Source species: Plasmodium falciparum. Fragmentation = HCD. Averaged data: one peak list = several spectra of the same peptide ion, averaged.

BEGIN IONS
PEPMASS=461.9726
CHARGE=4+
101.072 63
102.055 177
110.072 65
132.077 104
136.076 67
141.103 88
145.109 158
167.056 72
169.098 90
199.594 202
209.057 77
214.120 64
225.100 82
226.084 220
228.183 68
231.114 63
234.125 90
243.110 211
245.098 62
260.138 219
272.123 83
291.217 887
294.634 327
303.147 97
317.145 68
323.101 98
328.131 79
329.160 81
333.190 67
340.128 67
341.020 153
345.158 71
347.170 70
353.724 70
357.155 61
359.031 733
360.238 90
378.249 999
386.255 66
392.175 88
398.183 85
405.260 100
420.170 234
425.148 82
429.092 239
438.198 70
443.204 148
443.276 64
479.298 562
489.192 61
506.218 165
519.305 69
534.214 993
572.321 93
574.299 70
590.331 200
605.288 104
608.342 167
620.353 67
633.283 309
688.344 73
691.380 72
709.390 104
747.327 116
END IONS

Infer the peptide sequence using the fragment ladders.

Precursor: m/z 461.9726; charge: 4+; neutral mass: 1843.861 Da.

y series, read from the C-terminus, starting from water plus a proton (19.018):
y1 291.217: +272.199 = K(+144.10)
y2 378.249: +87.032 = S
y3 479.298: +101.049 = T
y4 608.342: +129.044 = E
y5 709.390: +101.048 = T
Beyond the last y ion, up to the whole peptide (MH+): 1135.48 = residues left unassigned

Stepping through the b ions from the N-terminus, beginning from a proton (1.007):
b1 260.138: +259.131 = D with the terminal +144.10
b? 420.170: +160.032 = maybe C + G; order not shown
b? 534.214: +114.044 = N
b? 633.283: +99.069 = V
b? 747.327: +114.044 = N

Joining the ladders at b 747.327 and y 709.390: 389.16 = residues left unassigned

Combined: (itraq4)-D[160.032]NVN[389.16]TETSK(itraq4). These steps give only the mass of each gap.

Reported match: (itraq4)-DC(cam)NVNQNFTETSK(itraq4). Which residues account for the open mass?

The gap of 160.032 is C(cam), calculated 160.031.
The gap of 389.16 is QNF, calculated 389.170.
Peptide mass: 1843.861 Da (calculated).

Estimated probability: 0.99
Annotation: 291.217 (y1), 378.249 (y2), 479.298 (y3), 608.342 (y4), 709.390 (y5), 260.138 (b1), 420.170 (b2), 534.214 (b3), 633.283 (b4), 747.327 (b5), 360.238 (y2-H2O), 590.331 (y4-H2O), 691.380 (y5-H2O), 392.175 (a2), 506.218 (a3), 605.288 (a4), 214.120 (NV internal), 243.110 (NQ internal), 357.155 (NQN internal), 101.072 (immonium Q), 102.055 (immonium E), 145.109 (cleaved tag)